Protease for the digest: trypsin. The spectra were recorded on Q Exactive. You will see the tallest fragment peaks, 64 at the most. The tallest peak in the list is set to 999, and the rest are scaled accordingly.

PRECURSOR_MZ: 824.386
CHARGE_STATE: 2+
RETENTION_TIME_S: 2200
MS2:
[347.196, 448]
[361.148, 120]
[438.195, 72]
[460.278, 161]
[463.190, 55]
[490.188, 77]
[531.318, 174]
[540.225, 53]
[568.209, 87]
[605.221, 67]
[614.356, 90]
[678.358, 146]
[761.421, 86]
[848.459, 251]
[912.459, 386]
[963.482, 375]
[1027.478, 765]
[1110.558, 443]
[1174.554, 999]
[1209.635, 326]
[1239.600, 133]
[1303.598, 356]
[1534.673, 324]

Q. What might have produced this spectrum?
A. LSGSEFDSFM(+15.99)AIAEK - firm, 99%

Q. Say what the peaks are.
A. 1174.554 [y10], 1027.478 [y9], 347.196 [y3], 1110.558 [y10-CH4SO], 912.459 [y8], 963.482 [y9-CH4SO], 1303.598 [y11], 1534.673 [y14], 848.459 [y8-CH4SO], 531.318 [y5], 460.278 [y4], 678.358 [y6], 1239.600 [y11-CH4SO], 614.356 [y6-CH4SO], 761.421 [y7-CH4SO]

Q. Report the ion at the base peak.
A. The peak at m/z 1174.554 comes from y10, that is, the last 10 residues (FDSFMAIAEK), charge 1+.

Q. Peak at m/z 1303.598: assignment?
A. m/z 1303.598 corresponds to y11, i.e. the last 11 residues (EFDSFMAIAEK), charge 1+.

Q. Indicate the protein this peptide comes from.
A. Protein disulfide isomerase-like 1-1 (PDIL1-1, Q9XI01), residues 171 to 185 (not unique: other genes encoding it, 3).